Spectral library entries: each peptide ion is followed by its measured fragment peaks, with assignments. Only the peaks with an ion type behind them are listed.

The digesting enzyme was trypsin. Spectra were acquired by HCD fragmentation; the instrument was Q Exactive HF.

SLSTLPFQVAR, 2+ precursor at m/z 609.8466
120.081	73	imm F
173.129	449	a2
175.119	129	y1
201.123	261	b2
215.139	54	internal TL
270.146	54	b3-H2O
359.206	105	y6²⁺
371.192	117	b4-H2O
373.185	48	internal PFQ
717.405	999	y6
830.492	104	y7
931.539	85	y8
1018.569	259	y9
Estimated confidence: confident

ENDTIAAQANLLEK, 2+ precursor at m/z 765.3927
129.102	142	y1-H2O
130.086	66	y1-NH3
147.113	96	y1
199.071	77	internal DT-H2O
217.082	83	internal DT
226.082	226	b2-H2O
244.093	89	b2
258.144	83	y2-H2O
276.155	79	y2
299.170	63	internal ANL
341.109	193	b3-H2O
359.121	86	b3
389.239	108	y3
442.157	523	b4-H2O
460.167	138	b4
502.323	83	y4
555.241	115	b5-H2O
616.371	105	y5
626.282	64	b6-H2O
687.405	218	y6
798.440	93	y7-NH3
815.464	159	y7
886.501	470	y8
940.518	56	y9-NH3
957.537	999	y9
1070.620	208	y10
1171.680	89	y11
1286.708	71	y12
Estimated confidence: confident

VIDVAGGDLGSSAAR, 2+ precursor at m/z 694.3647
175.119	578	y1
185.165	573	a2
213.161	254	b2
328.187	909	b3
548.285	274	y6
661.364	416	y7
890.434	999	y10
961.469	786	y11
1175.564	615	y13
Estimated confidence: confident

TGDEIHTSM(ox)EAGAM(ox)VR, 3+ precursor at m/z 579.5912
131.081	415	a2
159.077	629	b2
175.119	921	y1
274.103	300	b3
274.185	283	y2
485.284	740	y5-CH4SO
549.281	999	y5
556.318	314	y6-CH4SO
611.271	223	y11²⁺
620.319	471	y6
786.363	215	y15-CH4SO²⁺
818.367	216	y15²⁺
919.432	214	y9-CH4SO
1020.481	249	y10-CH4SO
Estimated confidence: confident

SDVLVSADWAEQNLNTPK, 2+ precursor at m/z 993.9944
129.103	81	y1-H2O
147.113	65	y1
159.092	149	imm W
185.166	66	internal VL-CO
203.067	67	b2
213.159	143	internal VL
226.157	63	y2-H2O
244.166	254	y2
274.143	69	a3
302.135	999	b3
345.214	117	y3
387.227	69	a4
415.219	564	b4
459.255	123	y4
486.295	61	a5
514.286	178	b5
572.346	91	y5
686.388	95	y6
814.448	110	y7
943.487	186	y8
1014.520	286	y9
1200.593	240	y10
1315.641	207	y11
1386.664	175	y12
1473.704	473	y13
1572.771	188	y14
Estimated confidence: confident